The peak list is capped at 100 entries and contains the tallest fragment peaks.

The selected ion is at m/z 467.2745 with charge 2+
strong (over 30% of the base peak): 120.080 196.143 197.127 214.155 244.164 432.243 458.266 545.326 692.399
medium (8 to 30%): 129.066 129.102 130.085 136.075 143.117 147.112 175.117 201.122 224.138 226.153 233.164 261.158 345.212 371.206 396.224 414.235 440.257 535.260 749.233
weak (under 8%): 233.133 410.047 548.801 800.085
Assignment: QIFLSTPK
Probability correct: 99%
Runners-up: nothing close
Modifications: none; Monoisotopic mass: 932.5331 Da; Cleavages seen: 6 of 7; Organism: Caenorhabditis elegans; Order not shown by the fragments: Q1-I2
Annotated peaks: imm. F at 120.080, y2 at 244.164, y6 at 692.399, parent-H2O²⁺ at 458.266, a2 at 214.155, y5 at 545.326, y4 at 432.243, y1-H2O at 129.102, y1 at 147.112, b2-H2O at 224.138, int(IF-CO) at 233.164, y3 at 345.212, y1-NH3 at 130.085, y4-H2O at 414.235, y2-H2O at 226.153, b3-H2O at 371.206, int(LS) at 201.122, int(IF) at 261.158

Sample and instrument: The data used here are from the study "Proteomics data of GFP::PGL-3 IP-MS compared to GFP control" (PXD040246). Biological source: Caenorhabditis elegans. Sample details: material: embryos; treatment: heat stress (26 °C); extract: GFP-Trap immunoprecipitation. Enzyme used for proteolysis: trypsin. Data were collected with HCD fragmentation on Orbitrap Exploris 480.